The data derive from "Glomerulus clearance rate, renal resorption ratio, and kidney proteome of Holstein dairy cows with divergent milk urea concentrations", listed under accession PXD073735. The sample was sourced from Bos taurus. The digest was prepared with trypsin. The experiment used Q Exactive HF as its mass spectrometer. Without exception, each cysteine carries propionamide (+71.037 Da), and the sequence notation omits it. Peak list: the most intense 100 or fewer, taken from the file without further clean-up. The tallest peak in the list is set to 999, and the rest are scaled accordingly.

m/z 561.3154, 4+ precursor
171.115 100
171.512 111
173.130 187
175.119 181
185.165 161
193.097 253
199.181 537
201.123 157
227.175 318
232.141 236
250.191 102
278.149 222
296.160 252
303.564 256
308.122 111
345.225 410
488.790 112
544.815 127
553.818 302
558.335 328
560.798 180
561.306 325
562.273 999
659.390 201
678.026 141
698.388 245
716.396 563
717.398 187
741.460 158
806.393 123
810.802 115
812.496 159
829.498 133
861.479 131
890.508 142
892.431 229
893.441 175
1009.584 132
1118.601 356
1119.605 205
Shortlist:
1) LLIQVGHEPMPPTIGTNVLGR (0.99)
Mods: none
Chemical formula: C100H168N28O28S
Calculated mass: 2241.2304 Da
Matched intensity: 54%
Species: Bos taurus
Annotation:
- 175.119: y1
- 232.141: y2
- 345.225: y3
- 558.335: y5
- 659.390: y6
- 716.396: y7
- 829.498: y8
- 227.175: b2
- 890.508: b8
- 1118.601: b10
- 698.388: y7-H2O
- 1009.584: y10-H2O
- 553.818: y11-H2O^2
- 199.181: a2
- 171.115: int(IG)
- 278.149: int(PPT-H2O)
- 296.160: int(PPT)
- 717.398: y7 13C
- 1119.605: b10 13C